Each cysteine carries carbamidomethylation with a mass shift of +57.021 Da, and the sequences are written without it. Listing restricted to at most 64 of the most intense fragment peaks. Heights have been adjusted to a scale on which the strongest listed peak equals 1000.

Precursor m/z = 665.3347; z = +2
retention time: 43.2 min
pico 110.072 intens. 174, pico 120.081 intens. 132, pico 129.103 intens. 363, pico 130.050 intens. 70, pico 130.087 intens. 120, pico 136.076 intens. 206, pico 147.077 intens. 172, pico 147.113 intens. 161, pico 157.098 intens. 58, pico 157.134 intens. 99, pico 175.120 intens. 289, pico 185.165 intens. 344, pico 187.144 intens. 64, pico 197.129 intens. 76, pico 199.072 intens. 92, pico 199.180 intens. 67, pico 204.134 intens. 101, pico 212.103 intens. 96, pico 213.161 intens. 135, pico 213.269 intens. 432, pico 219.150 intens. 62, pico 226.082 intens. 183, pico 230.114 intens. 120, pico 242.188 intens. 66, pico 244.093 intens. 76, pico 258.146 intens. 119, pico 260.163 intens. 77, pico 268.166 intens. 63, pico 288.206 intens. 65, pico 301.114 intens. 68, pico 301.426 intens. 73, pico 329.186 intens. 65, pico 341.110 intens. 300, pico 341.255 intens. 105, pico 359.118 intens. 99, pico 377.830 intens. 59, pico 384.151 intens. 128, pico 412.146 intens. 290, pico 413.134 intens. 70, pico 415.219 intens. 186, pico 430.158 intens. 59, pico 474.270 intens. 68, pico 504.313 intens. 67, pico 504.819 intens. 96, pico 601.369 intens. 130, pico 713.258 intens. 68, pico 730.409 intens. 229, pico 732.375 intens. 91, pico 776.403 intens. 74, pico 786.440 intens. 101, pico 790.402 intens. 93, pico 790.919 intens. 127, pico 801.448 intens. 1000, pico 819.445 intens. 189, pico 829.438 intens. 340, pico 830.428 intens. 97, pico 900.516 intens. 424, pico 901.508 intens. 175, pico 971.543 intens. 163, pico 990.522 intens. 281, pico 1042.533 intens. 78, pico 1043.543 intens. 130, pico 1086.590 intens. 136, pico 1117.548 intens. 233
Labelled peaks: 175.120 is y1+ +R | 288.206 is y2+ +I | 601.369 is y5+ +EIA | 730.409 is y6+ +E | 801.448 is y7+ +A | 900.516 is y8+ +V | 1086.590 is y10+ +DA | 244.093 is b2+ +EN | 359.118 is b3+ +D | 430.158 is b4+ +A | 226.082 is b2-H2O+ | 341.110 is b3-H2O+ | 412.146 is b4-H2O+ | 413.134 is b4-NH3+ | 301.114 is internal-NDA
Proposed sequence: ENDAVAEEIAIR
Confidence: 99%
Chemical formula: C55H92N16O22
Precursor mass error: -1.8 ppm
Neutral mass: 1328.655 Da

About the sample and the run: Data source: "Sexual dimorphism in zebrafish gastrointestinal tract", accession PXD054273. The sample under study is from Danio rerio. Sample conditions: material: gastrointestinal tract. Enzymatic digestion was performed using trypsin. Measured on Q Exactive HF (HCD).